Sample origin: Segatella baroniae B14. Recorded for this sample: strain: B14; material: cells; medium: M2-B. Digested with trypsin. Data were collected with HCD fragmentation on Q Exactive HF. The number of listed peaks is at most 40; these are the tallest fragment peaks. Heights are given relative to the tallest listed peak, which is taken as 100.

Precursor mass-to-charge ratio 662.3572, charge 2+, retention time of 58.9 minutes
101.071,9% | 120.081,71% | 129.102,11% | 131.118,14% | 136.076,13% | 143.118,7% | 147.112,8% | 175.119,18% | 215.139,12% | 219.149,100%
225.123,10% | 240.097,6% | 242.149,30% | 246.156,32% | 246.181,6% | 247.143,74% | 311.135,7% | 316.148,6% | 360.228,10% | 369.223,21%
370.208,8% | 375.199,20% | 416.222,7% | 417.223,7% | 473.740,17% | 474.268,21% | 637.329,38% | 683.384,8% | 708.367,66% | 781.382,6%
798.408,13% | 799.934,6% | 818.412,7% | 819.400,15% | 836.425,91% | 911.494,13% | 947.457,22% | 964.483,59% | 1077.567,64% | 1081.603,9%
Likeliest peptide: FVLQQAYVEAR, probability 99%
Mods: none
Elemental formula: C61H94N16O17
Calculated mass: 1322.6983 Da
Mass error: +1.2 ppm
Bonds covered: 9 of 10
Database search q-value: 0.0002
Source protein: Putative lipoprotein (PBR_1856, D8DUV3)
Observed mass: 1322.700 Da
Stretches of unproven order: F1-V2
Annotation: a2 219.15 | y7 836.43 | b2 247.14 | immonium F 120.08 | y6 708.37 | y9 1077.57 | y8 964.48 | y5 637.33 | y2 246.16 | int(LQ) 242.15 | y8-17 947.46 | y4 474.27 | y3 375.20 | y1 175.12 | y8-18^2+ 473.74 | y7-17 819.40 | immonium Y 136.08 | b3 360.23 | immonium Q 101.07 | int(LQQ) 370.21 | y7-18 818.41